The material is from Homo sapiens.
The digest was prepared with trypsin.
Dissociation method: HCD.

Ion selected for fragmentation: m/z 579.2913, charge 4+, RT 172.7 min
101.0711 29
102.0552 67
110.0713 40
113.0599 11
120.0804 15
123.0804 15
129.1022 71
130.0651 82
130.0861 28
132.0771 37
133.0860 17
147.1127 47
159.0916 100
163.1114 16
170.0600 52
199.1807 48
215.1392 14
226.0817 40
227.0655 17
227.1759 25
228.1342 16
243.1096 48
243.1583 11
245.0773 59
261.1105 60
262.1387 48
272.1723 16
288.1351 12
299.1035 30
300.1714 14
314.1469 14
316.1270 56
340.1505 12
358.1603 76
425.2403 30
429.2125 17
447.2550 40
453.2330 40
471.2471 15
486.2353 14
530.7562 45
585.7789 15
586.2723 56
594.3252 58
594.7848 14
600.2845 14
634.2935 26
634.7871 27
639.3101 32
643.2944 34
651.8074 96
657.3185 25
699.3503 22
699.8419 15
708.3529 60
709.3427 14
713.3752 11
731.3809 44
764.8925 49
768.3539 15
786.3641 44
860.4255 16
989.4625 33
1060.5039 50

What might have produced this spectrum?
EDLIWELLNQAQ(deam)EHFGKDK
Confidence: near certain
Not ruled out: none

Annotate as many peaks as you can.
y1 (147.1127); y2 (262.1387); y4 (447.2550); y5 (594.3252); y6 (731.3809); y7 (860.4255); y8 (989.4625); y9 (1060.5039); y9 2+ (530.7562); y10 2+ (594.7848); y11 2+ (651.8074); y12 2+ (708.3529); y13 2+ (764.8925); b2 (245.0773); b3 (358.1603); b4 (471.2471); b5 (657.3185); b6 (786.3641); y1-H2O (129.1022); y1-NH3 (130.0861); y6-H2O (713.3752); y8-H2O 2+ (486.2353); y10-H2O 2+ (585.7789); y10-NH3 2+ (586.2723); y11-NH3 2+ (643.2944); y12-H2O 2+ (699.3503); y12-NH3 2+ (699.8419); b2-H2O (227.0655); b3-H2O (340.1505); b4-H2O (453.2330); b5-H2O (639.3101); b6-H2O (768.3539); a1 (102.0552); int(LI-CO) (199.1807); int(LI) (227.1759); int(LN) (228.1342); int(NQ) (243.1096); int(WE-CO) (288.1351); int(IW) (300.1714); int(NQA) (314.1469); int(WE) (316.1270); int(IWE) (429.2125); immonium Q (101.0711); immonium H (110.0713); immonium F (120.0804); immonium W (159.0916)

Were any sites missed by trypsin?
Missed sites: 1, after K17.

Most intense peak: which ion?
mz=159.0916; ion=immonium W; description=the immonium ion of tryptophan

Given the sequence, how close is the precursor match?
The m/z should be 579.2892 in theory, so the error is +3.6 ppm.